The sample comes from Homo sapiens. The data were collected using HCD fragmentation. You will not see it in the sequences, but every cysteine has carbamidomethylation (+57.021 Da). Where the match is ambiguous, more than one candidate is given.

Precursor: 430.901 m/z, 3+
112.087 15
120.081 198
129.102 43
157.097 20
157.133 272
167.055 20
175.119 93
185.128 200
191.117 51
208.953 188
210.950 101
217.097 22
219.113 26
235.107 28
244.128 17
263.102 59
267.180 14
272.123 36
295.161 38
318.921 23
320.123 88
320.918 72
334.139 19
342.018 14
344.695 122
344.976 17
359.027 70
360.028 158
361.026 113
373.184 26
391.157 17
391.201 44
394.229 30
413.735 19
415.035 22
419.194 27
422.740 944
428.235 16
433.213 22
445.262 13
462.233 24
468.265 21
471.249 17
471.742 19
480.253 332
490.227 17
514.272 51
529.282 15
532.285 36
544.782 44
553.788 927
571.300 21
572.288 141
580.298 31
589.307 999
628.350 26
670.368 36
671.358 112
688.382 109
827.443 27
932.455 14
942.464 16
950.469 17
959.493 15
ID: IAFDGVVGSGGRR
Match probability: 99%
Modifications: none
Molecular formula: C55H91N19O17
Calculated monoisotopic mass: 1289.6840 Da
Backbone bonds with an ion: 8 of 12
Protein match: Reticulon-2 (RTN2, O75298)
Location: 67-79
Peak annotations: 175.119 is y1 +R | 445.262 is y4 +GGR | 295.161 is y6^2 +GS | 688.382 is y7 +V | 344.695 is y7^2 | 394.229 is y8^2 +V | 422.740 is y9^2 +G | 959.493 is y10 +D | 480.253 is y10^2 | 553.788 is y11^2 +F | 185.128 is b2 +IA | 428.235 is y4-17 | 571.300 is y6-18 | 572.288 is y6-17 | 670.368 is y7-18 | 671.358 is y7-17 | 827.443 is y9-17 | 413.735 is y9-18^2 | 471.249 is y10-18^2 | 471.742 is y10-17^2 | 544.782 is y11-18^2 | 580.298 is y12-18^2 | 942.464 is b11-18 | 157.133 is a2 | 129.102 is internal-GV-28 | 157.097 is internal-GV | 191.117 is internal-AF-28 | 219.113 is internal-AF | 235.107 is internal-FD-28 | 244.128 is internal-VGS | 263.102 is internal-FD | 272.123 is internal-DGV | 320.123 is internal-FDG | 334.139 is internal-AFD | 419.194 is internal-FDGV | 112.087 is immonium R-17 | 120.081 is immonium F